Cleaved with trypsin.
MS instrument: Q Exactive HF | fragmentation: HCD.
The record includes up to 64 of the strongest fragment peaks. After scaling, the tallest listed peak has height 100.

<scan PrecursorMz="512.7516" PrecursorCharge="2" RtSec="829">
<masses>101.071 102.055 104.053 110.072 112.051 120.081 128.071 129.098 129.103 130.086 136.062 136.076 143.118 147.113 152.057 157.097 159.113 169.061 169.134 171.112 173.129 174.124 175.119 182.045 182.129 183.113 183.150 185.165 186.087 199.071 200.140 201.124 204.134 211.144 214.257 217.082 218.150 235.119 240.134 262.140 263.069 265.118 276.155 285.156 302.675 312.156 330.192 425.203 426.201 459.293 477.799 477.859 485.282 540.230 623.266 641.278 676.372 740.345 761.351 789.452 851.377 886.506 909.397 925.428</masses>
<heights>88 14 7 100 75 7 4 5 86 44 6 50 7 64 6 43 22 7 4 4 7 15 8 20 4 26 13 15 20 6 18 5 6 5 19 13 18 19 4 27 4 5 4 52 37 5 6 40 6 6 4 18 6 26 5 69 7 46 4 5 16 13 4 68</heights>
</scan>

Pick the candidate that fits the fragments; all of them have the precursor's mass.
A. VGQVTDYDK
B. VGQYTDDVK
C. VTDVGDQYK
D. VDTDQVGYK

Option A: VGQVTDYDK.

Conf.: very strong
Annotation: 101.071 immonium Q, 129.103 a2, 130.086 y1-NH3, 136.076 immonium Y, 147.113 y1, 157.097 b2, 173.129 internal-VT-CO, 183.113 internal-VT-H2O, 186.087 internal-GQ, 199.071 internal-TD-H2O, 201.124 internal-VT, 217.082 internal-TD, 262.140 y2, 285.156 b3, 425.203 y3, 540.230 y4, 623.266 y5-H2O, 641.278 y5, 740.345 y6, 851.377 y7-NH3, 925.428 y8